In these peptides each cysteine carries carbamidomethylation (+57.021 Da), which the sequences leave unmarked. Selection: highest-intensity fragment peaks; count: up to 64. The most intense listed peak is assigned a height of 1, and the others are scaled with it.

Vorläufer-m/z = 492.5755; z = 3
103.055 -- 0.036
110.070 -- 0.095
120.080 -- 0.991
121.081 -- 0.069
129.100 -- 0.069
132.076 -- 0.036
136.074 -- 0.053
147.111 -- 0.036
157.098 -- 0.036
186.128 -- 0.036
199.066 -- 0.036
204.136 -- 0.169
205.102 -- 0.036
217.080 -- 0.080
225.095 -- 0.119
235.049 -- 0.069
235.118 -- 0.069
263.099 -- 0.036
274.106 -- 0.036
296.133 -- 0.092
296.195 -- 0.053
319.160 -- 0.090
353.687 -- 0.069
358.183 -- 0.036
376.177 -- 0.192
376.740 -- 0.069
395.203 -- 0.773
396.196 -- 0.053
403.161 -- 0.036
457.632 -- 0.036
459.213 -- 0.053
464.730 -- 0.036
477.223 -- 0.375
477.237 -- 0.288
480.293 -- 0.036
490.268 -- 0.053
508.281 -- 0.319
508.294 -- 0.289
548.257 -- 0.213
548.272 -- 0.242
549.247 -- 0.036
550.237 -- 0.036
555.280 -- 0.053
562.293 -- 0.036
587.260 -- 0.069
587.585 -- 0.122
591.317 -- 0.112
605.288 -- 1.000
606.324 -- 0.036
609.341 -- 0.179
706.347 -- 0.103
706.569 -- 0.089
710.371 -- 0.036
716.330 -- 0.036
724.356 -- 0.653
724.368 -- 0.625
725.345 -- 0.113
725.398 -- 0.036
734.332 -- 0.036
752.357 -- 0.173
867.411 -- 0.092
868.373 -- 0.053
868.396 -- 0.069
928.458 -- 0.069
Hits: {"HSAVLTDFGATGDGK": "almost certain"}
Mods: none
Precursor mass error: -0.4 ppm
Explained intensity: 69%
Precursor neutral mass: 1474.705 Da
Residues whose order the peaks leave open: H1-S2
Fragment matches: imm(H) 110.070 | imm(F) 120.080 | imm(F) 13C 121.081 | y1-H2O 129.100 | y1 147.111 | y2-H2O 186.128 | y2 204.136 | internal TD 217.080 | b2 225.095 | internal DF 263.099 | internal TGD 274.106 | b3 296.133 | y3 319.160 | b7-H2O++ 353.687 | y4-H2O 358.183 | y4 376.177 | b4 395.203 | y5-H2O 459.213 | b9++ 464.730 | y5 477.237 | a5 480.293 | b5-H2O 490.268 | b5 508.294 | y6 548.272 | y7-H2O 587.260 | b6-H2O 591.317 | y7 605.288 | b6 609.341 | b7-H2O 706.347 | b7 724.368 | y8-H2O 734.332 | y8 752.357 | y9 867.411 | b9 928.458

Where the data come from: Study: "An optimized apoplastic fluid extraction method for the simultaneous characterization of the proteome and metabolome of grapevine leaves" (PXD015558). Sample from Vitis vinifera. Sample details: material: leaf apoplastic fluid; extract: apoplastic proteins, methanol/ammonium acetate precipitated, in-gel trypsin digest. Enzyme used for proteolysis: trypsin. The data come from TripleTOF 6600.